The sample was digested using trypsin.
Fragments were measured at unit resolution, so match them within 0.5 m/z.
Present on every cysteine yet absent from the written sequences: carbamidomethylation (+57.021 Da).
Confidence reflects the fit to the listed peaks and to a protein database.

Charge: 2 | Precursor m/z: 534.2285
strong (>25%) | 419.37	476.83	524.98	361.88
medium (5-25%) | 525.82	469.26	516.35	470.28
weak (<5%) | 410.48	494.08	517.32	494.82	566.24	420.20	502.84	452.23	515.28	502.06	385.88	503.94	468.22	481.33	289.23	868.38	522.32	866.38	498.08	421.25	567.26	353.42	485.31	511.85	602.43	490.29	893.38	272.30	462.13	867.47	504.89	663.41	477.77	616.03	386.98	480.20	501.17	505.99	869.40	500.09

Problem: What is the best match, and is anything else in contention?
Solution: DDDRNYGGR
P(correct): 0.99

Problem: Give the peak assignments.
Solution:
m/z 361.88: y6²⁺
m/z 419.37: y7²⁺
m/z 452.23: y4
m/z 476.83: y8²⁺
m/z 502.06: b4
m/z 524.98: precursor-H2O²⁺
m/z 566.24: y5
m/z 567.26: y5 M+1

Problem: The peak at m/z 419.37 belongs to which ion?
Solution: The peak at m/z 419.37 is assigned to y7²⁺, which represents the last 7 residues (DRNYGGR), charge 2+.

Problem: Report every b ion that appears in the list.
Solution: b4.

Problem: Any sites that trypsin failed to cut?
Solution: 1, after R4.